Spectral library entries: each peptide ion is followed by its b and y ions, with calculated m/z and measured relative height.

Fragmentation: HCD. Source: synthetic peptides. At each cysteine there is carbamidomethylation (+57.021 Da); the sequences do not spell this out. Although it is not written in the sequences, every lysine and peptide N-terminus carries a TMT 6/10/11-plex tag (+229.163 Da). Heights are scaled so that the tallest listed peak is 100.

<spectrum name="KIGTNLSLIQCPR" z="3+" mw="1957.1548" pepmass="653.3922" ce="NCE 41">
<moz>175.12 272.17 294.22 350.76 379.27 429.79 432.20 486.82 543.36 560.26 586.87 643.42 673.35 699.96 786.43 873.46 972.62 986.55 1100.59 1172.74 1201.64 1258.66 1371.74</moz>
<I>75 28 23 11 16 19 13 85 42 24 100 30 28 8 26 43 9 16 11 5 5 17 14</I>
<ion>"y1" "y2" "b1^2" "b2^2" "b3^2" "b4^2" "y3" "b5^2" "b6^2" "y4" "b7^2" "b8^2" "y5" "b9^2" "y6" "y7" "b5" "y8" "y9" "b7" "y10" "y11" "y12"</ion>
</spectrum>

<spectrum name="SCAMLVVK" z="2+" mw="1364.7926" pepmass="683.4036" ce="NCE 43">
<moz>317.20 376.28 475.34 477.23 548.27 574.41 679.31 687.50 792.39 818.54 889.57 891.46 990.53 1049.60</moz>
<I>39 79 50 51 77 25 100 13 56 5 2 22 4 1</I>
<ion>"b1" "y1" "y2" "b2" "b3" "y3" "b4" "y4" "b5" "y5" "y6" "b6" "b7" "y7"</ion>
</spectrum>

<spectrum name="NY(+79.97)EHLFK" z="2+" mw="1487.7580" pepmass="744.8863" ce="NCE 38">
<moz>344.21 376.28 427.18 523.34 587.24 636.43 716.29 773.49 853.34 902.53 966.43 1113.50 1145.56</moz>
<I>45 95 11 100 28 51 46 35 59 8 30 14 7</I>
<ion>"b1" "y1" "b4^2" "y2" "b2" "y3" "b3" "y4" "b4" "y5" "b5" "b6" "y6"</ion>
</spectrum>

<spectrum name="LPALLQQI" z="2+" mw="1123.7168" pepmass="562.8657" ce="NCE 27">
<moz>132.10 260.16 343.25 388.22 501.30 511.34 624.43 737.51 782.48 865.57 993.63</moz>
<I>3 27 12 6 2 15 100 76 1 55 3</I>
<ion>"y1" "y2" "b1" "y3" "y4" "b3" "b4" "b5" "y7" "b6" "b7"</ion>
</spectrum>

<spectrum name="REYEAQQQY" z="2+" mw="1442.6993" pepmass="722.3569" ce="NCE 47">
<moz>182.08 386.27 404.21 439.73 503.76 515.31 567.79 678.38 807.42 878.46 1006.52</moz>
<I>47 36 63 16 31 19 6 23 100 49 31</I>
<ion>"y1" "b1" "b4^2" "b5^2" "b6^2" "b2" "b7^2" "b3" "b4" "b5" "b6"</ion>
</spectrum>

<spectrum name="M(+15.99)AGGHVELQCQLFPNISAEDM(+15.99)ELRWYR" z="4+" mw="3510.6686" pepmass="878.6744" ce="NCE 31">
<moz>175.12 350.18 399.71 464.23 520.77 535.27 562.29 584.80 599.29 664.82 699.34 728.85 736.34 785.39 793.45 798.41 858.92 898.43 927.46 971.96 1028.50 1040.54 1069.52 1092.53 1168.60 1172.55 1236.58 1293.12 1357.64</moz>
<I>12 47 26 100 39 8 7 48 4 19 23 45 5 32 4 17 34 91 17 52 36 15 9 25 12 49 16 14 7</I>
<ion>"y1" "b5^2" "b6^2" "b7^2" "b8^2" "y7^2" "b4" "b9^2" "y14^3" "b10^2" "b5" "b11^2" "y11^2" "b12^2" "y5" "b6" "b13^2" "y14^2" "b7" "y15^2" "y16^2" "b8" "y7" "y17^2" "b9" "y18^2" "y19^2" "y20^2" "y21^2"</ion>
</spectrum>

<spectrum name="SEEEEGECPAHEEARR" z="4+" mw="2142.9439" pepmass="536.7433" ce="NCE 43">
<moz>175.12 201.63 266.15 317.20 322.50 330.67 375.85 399.20 402.26 434.72 446.24 483.25 531.30 563.26 575.29 627.79 656.30 660.34 704.33 720.82 785.34 797.40 833.37 868.44 890.39 965.49 1019.44</moz>
<I>46 6 2 24 4 4 2 26 7 21 74 100 7 49 85 9 44 6 56 12 2 4 10 2 11 3 6</I>
<ion>"y1" "y3^2" "y4^2" "b1" "y8^3" "y5^2" "y9^3" "y6^2" "y3" "y7^2" "b2" "y8^2" "y4" "y9^2" "b3" "y10^2" "y11^2" "y5" "b4" "y12^2" "y13^2" "y6" "b5" "y7" "b6" "y8" "b7"</ion>
</spectrum>

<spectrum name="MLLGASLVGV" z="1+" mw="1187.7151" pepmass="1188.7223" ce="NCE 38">
<moz>361.21 474.29 587.38 644.40 715.44 802.47 915.55 1014.62 1071.64</moz>
<I>100 91 43 49 39 47 9 3 1</I>
<ion>"b1" "b2" "b3" "b4" "b5" "b6" "b7" "b8" "b9"</ion>
</spectrum>

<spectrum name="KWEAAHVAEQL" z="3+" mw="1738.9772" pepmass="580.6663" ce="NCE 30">
<moz>132.10 260.16 294.22 389.20 451.78 460.24 487.30 522.82 559.31 591.35 640.88 676.40 740.92 804.95 1044.62</moz>
<I>2 9 2 3 3 1 3 29 1 100 38 29 33 2 3</I>
<ion>"y1" "y2" "b1^2" "y3" "b3^2" "y4" "b4^2" "b5^2" "y5" "b6^2" "b7^2" "b8^2" "b9^2" "b10^2" "b5"</ion>
</spectrum>

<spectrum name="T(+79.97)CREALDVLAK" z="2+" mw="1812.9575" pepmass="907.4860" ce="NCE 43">
<moz>376.28 411.18 447.31 560.40 622.38 659.47 702.40 774.49 887.58 958.61 1087.66 1367.66</moz>
<I>100 3 81 44 5 75 16 19 11 11 8 2</I>
<ion>"y1" "b1" "y2" "y3" "y9^2" "y4" "y10^2" "y5" "y6" "y7" "y8" "b9"</ion>
</spectrum>

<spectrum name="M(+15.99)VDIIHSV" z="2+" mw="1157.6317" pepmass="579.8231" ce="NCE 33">
<moz>118.09 205.12 342.18 377.21 455.26 476.27 477.77 521.28 568.35 591.30 704.39 817.47 954.53</moz>
<I>2 16 87 5 6 3 80 44 6 37 57 100 2</I>
<ion>"y1" "y2" "y3" "b1" "y4" "b2" "b6^2" "b7^2" "y5" "b3" "b4" "b5" "b6"</ion>
</spectrum>

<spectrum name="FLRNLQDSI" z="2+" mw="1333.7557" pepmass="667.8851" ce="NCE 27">
<moz>132.10 219.13 334.16 377.24 380.74 437.28 462.22 490.32 501.31 558.82 602.34 646.42 845.45 958.53</moz>
<I>1 3 1 3 2 2 1 1 7 100 16 1 1 2</I>
<ion>"y1" "y2" "y3" "b1" "b4^2" "b5^2" "y4" "b2" "b6^2" "b7^2" "b8^2" "b3" "y7" "y8"</ion>
</spectrum>

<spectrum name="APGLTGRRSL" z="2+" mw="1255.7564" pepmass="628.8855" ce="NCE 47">
<moz>132.10 219.13 301.21 375.24 398.26 441.77 455.28 478.79 519.82 531.34 563.34 568.37 588.36 669.41 726.43 956.56</moz>
<I>4 4 100 22 3 5 18 9 10 7 6 18 4 9 5 13</I>
<ion>"y1" "y2" "b1" "y3" "b2" "b7^2" "b3" "y9^2" "b8^2" "y4" "b9^2" "b4" "y5" "b5" "b6" "y9"</ion>
</spectrum>

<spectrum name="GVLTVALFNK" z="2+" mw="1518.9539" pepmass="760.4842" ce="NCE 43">
<moz>287.19 376.28 386.26 490.32 499.34 600.39 637.39 699.46 750.47 770.50 821.51 883.58 920.58 1021.62 1030.65 1134.71 1144.69</moz>
<I>95 43 100 31 52 61 25 36 15 45 17 15 6 6 3 2 1</I>
<ion>"b1" "y1" "b2" "y2" "b3" "b4" "y3" "b5" "y4" "b6" "y5" "b7" "y6" "y7" "b8" "y8" "b9"</ion>
</spectrum>